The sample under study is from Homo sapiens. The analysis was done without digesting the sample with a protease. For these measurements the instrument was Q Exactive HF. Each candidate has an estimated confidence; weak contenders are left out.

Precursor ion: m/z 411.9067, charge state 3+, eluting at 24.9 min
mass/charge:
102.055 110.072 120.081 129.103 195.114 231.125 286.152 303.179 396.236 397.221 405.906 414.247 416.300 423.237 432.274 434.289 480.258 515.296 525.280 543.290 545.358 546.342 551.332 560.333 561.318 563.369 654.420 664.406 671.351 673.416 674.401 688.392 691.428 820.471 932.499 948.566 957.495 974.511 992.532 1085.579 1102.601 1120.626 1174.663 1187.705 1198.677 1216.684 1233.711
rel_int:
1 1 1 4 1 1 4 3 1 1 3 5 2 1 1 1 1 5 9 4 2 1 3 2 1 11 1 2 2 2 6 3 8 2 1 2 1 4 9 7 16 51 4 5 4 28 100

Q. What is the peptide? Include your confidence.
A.
* REKEQFRKL, probability 0.99

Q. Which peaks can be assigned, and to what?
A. 102.06 is imm. E, 120.08 is imm. F, 286.15 is b2, 396.24 is b3-18, 397.22 is b3-17, 405.91 is parent-18^3, 414.25 is b3, 416.30 is y3, 432.27 is internal-FRK, 515.30 is a4, 525.28 is b4-18, 543.29 is b4, 545.36 is y4-18, 546.34 is y4-17, 560.33 is internal-QFRK, 563.37 is y4, 671.35 is b5, 674.40 is y5-17, 691.43 is y5, 820.47 is y6, 948.57 is y7, 957.50 is b7-17, 1085.58 is b8-17, 1233.71 is parent

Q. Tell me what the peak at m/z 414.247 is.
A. The identity of the m/z 414.247 peak is b3: the first 3 residues (REK), charge 1+.